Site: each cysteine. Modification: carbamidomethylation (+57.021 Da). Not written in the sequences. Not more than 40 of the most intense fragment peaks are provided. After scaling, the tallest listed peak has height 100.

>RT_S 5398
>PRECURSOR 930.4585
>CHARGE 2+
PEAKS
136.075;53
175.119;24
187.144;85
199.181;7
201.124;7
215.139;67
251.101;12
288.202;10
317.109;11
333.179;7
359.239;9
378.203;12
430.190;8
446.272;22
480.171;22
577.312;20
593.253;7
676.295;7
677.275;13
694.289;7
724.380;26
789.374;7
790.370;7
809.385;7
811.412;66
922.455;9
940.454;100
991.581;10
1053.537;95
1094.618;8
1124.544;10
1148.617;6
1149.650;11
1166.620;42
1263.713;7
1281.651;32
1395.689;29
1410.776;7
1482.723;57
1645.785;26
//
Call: TLYSNDLLESFMSAIR
Posterior probability: 90%
Mods: none | Elemental formula: C82H130N20O27S | Theoretical neutral mass: 1858.9135 Da | Precursor mass error: -5.9 ppm | Intensity explained: 89% | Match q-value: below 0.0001 | Measured neutral mass: 1858.902 Da
Explained peaks: 175.12 [y1 +R], 288.20 [y2 +I], 359.24 [y3 +A], 446.27 [y4 +S], 577.31 [y5 +M], 724.38 [y6 +F], 811.41 [y7 +S], 940.45 [y8 +E], 1053.54 [y9 +L], 1166.62 [y10 +L], 1281.65 [y11 +D], 1395.69 [y12 +N], 1482.72 [y13 +S], 1645.79 [y14 +Y], 215.14 [b2 +TL], 378.20 [b3 +Y], 1148.62 [y10-H2O], 676.30 [b6-H2O], 677.28 [b6-NH3], 789.37 [b7-H2O], 187.14 [a2], 251.10 [int(YS)], 317.11 [int(SND)], 430.19 [int(SNDL)], 480.17 [int(YSND)], 136.08 [Imm-Y]

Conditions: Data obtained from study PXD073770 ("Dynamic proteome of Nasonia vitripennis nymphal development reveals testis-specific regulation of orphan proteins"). Organism of origin: Nasonia vitripennis. The protease used was trypsin. Acquisition instrument: Q Exactive HF.